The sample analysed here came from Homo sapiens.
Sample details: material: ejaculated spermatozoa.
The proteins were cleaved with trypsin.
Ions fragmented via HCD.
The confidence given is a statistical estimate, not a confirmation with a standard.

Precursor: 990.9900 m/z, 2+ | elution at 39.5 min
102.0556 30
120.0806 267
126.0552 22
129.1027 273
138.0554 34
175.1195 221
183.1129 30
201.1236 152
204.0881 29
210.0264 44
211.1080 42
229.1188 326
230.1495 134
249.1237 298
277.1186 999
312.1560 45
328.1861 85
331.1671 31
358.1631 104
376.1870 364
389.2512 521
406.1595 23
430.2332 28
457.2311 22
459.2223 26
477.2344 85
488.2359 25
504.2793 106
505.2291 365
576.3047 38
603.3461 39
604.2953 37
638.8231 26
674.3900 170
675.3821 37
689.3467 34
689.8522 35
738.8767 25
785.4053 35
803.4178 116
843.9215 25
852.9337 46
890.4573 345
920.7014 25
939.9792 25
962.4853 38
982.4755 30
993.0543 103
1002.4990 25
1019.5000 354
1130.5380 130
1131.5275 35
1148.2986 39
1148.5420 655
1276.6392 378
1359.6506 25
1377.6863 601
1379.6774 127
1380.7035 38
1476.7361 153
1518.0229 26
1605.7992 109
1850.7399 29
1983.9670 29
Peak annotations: 175.1195 -> y1 +R | 389.2512 -> y3 +TL | 504.2793 -> y4 +D | 603.3461 -> y5 +V | 674.3900 -> y6 +A | 890.4573 -> y8 +SE | 1019.5000 -> y9 +E | 1148.5420 -> y10 +E | 1276.6392 -> y11 +K | 638.8231 -> y11^2 | 1377.6863 -> y12 +T | 689.3467 -> y12^2 | 738.8767 -> y13^2 +V | 1605.7992 -> y14 +E | 852.9337 -> y15^2 +V | 277.1186 -> b2 +FE | 376.1870 -> b3 +V | 505.2291 -> b4 +E | 604.2953 -> b5 +V | 962.4853 -> b8 +TKE | 1130.5380 -> y10-H2O | 1131.5275 -> y10-NH3 | 249.1237 -> a2 | 477.2344 -> a4 | 576.3047 -> a5 | 982.4755 -> p-NH3^2 | 183.1129 -> internal-VT-H2O | 201.1236 -> internal-VT | 211.1080 -> internal-EV-H2O | 229.1188 -> internal-EV | 230.1495 -> internal-TK | 328.1861 -> internal-VEV | 358.1631 -> internal-EVE | 457.2311 -> internal-EVEV | 488.2359 -> internal-TKEE | 102.0556 -> E immonium | 120.0806 -> F immonium | 689.8522 -> y12^2 iso1
Proposed peptides:
  FEVEVTKEESEAVDTLR | firm
Mods: none
Calculated mass: 1979.9688 Da